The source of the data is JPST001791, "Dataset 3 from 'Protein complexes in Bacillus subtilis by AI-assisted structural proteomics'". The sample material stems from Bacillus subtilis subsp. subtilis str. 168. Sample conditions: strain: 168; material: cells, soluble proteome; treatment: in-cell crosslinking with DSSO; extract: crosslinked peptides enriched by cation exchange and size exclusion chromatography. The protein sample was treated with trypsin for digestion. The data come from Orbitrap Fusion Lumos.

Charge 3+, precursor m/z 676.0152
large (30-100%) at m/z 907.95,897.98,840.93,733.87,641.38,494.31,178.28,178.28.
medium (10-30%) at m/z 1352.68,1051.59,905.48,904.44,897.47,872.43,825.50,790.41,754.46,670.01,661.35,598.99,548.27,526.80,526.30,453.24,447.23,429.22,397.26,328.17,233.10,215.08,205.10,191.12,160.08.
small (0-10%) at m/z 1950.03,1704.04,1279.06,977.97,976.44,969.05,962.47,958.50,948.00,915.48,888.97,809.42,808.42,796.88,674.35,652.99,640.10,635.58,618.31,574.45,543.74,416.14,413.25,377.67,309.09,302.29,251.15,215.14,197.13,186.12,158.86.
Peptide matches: {"MTITLNGEDPEALFPHLK": "high"}
Chemical formula: C91H144N22O28S; Calculated mass: 2025.0241 Da; Explained intensity: 45%; Bonds covered: 12 of 17; Source protein: Probable tRNA sulfurtransferase (thiI, O34595); Position in protein: 50-67; Organism: Bacillus subtilis
Annotated peaks:
int(TI-H2O): 197.13
a2: 205.10
b2-H2O: 215.08
int(TI): 215.14
b2: 233.10
int(HL): 251.15
b3-H2O: 328.17
y3: 397.26
y7++: 413.25
int(NGED): 416.14
b4-H2O: 429.22
b4: 447.23
y4: 494.31
y9++: 526.30
y5: 641.38
precursor-H2O+++: 670.01
b6: 674.35
y13++: 733.87
y6: 754.46
y14++: 790.41
y7: 825.50
y15++: 840.93
y16++: 897.47
y17++: 948.00
y9: 1051.59
y12: 1352.68